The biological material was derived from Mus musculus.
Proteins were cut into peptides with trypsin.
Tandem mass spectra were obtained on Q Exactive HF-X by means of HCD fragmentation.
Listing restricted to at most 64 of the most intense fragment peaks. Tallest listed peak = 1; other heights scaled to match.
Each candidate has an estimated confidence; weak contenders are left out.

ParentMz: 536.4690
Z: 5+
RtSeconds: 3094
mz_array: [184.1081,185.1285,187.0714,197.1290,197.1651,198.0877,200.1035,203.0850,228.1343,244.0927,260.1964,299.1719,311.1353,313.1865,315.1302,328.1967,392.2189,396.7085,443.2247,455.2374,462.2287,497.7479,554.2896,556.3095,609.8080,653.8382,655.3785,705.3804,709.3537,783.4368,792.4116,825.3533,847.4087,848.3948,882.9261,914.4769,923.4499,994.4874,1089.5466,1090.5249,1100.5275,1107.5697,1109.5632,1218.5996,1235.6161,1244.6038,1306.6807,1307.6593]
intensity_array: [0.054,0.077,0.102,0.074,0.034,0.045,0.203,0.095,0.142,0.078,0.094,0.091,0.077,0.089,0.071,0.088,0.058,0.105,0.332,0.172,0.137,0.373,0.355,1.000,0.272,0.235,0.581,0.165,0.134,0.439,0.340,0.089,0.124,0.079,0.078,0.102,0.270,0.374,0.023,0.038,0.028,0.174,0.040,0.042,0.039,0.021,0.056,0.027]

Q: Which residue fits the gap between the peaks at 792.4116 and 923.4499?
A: Gap of 131.0383 observed, consistent with residue mass 131.0405 for methionine (M).

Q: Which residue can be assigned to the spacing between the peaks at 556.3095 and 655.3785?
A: For a gap of 99.0690, the match is valine (V), with residue mass 99.0684.

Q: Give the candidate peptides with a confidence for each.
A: KENALVQMADGSQAQLAMSHLNGHK (very high)

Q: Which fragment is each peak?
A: [(455.2374, "y4"), (705.3804, "y6"), (792.4116, "y7"), (396.7085, "y7²⁺"), (923.4499, "y8"), (462.2287, "y8²⁺"), (994.4874, "y9"), (497.7479, "y9²⁺"), (1107.5697, "y10"), (554.2896, "y10²⁺"), (1306.6807, "y12"), (653.8382, "y12²⁺"), (847.4087, "y16²⁺"), (882.9261, "y17²⁺"), (443.2247, "b4"), (556.3095, "b5"), (655.3785, "b6"), (328.1967, "b6²⁺"), (783.4368, "b7"), (392.2189, "b7²⁺"), (914.4769, "b8"), (1244.6038, "b12"), (1218.5996, "y11-NH3"), (609.8080, "y11-NH3²⁺"), (709.3537, "y13-NH3²⁺"), (185.1285, "AL internal"), (187.0714, "AD internal"), (200.1035, "QA internal"), (203.0850, "MA internal"), (228.1343, "VQ internal"), (244.0927, "EN internal"), (299.1719, "NAL internal"), (313.1865, "AQL internal"), (315.1302, "ENA internal")]

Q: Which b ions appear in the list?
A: b4, b5, b6, b7, b8 and b12.

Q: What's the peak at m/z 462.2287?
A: m/z 462.2287 = y8²⁺; the last 8 residues (MSHLNGHK), charge 2+.

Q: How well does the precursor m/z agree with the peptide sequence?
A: Expected m/z 536.4686; deviation +0.8 ppm.